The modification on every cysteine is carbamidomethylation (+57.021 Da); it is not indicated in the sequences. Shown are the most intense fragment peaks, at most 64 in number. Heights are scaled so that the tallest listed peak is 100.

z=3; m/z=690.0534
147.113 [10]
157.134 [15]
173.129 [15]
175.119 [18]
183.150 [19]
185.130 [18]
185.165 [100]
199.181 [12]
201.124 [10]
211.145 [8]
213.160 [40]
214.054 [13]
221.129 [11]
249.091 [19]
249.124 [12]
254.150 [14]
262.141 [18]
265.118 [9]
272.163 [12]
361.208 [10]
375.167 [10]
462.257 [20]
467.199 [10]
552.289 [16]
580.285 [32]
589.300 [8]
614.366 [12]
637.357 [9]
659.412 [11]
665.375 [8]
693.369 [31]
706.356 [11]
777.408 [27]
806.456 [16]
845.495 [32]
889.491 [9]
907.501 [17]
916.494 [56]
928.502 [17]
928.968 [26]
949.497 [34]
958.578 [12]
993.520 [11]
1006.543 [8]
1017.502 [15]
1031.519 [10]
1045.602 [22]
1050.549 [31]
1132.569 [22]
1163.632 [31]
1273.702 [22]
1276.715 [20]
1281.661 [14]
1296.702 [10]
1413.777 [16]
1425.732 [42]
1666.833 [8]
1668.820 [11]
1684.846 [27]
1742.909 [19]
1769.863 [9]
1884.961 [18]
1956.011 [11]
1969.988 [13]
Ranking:
- LVISGNAHLITPYNITVDK [confident]
Modifications: none
Formula: C94H154N24O28
Calculated mass: 2067.1364 Da
Mass error: +0.9 ppm
Explained intensity: 32%
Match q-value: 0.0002
Source protein: Adenylosuccinate synthetase (purA2, A0ABY3Z3R6)
Precursor neutral mass: 2067.138 Da
Residues the ladder does not order: L1-V2, S4-A7, P12-I15
Peak identities:
147.113 y1
185.165 a2
213.160 b2
262.141 y2
361.208 y3
375.167 int. PYN
462.257 y4
589.300 int. PYNIT
928.502 y17++
949.497 y8
1050.549 y9
1163.632 y10
1276.715 y11
1413.777 y12
1742.909 y16

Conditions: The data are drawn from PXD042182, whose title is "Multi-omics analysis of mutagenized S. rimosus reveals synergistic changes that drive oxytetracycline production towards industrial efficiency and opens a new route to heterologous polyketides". Material from Streptomyces rimosus subsp. rimosus was analysed. Glass-bead lysis in ammonium bicarbonate, trifluoroethanol, DTT/iodoacetamide, trypsin digestion, SepPak cleanup; nanoLC C18 67 min gradient on Q Exactive Plus, data-dependent top 10 HCD; MaxQuant label-free quantification. Experimental condition: material: cells. Protease used: trypsin. Fragments with a clear isotope pattern were recalculated as singly charged ions.